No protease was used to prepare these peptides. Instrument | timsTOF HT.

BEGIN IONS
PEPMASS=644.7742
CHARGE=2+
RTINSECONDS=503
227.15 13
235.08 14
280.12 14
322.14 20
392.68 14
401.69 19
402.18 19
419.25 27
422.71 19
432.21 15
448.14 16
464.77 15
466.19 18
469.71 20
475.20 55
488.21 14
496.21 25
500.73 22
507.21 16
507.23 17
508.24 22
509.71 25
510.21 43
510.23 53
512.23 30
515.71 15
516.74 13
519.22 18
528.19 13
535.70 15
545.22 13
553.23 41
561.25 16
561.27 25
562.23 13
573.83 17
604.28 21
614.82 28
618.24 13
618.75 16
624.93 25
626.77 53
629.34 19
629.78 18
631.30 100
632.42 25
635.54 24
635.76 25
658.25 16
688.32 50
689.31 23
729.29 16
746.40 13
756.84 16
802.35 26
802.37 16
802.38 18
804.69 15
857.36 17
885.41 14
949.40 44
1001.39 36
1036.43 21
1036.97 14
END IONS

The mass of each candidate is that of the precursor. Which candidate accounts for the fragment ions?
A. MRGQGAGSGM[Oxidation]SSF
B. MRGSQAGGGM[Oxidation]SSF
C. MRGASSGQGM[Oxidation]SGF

B, i.e. MRGSQAGGGM[Oxidation]SSF. Count of matched b and y ions: 7 for A, 12 for B and 2 for C.

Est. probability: 99%
Fragment assignments: 631.30 b6, 475.20 b10²⁺, 688.32 b7, 949.40 b10, 510.21 b11-NH3²⁺, 553.23 b12-H2O²⁺, 1001.39 y11, 509.71 b11-H2O²⁺, 1036.43 b11, 322.14 y3-H2O, 401.69 b9²⁺, 466.19 b10-H2O²⁺, 857.36 y9, 729.29 y8, 802.37 b9, 658.25 y7, 432.21 b4, 235.08 internal M[Oxidation]S, 885.41 b10-CH4SO, 392.68 b9-H2O²⁺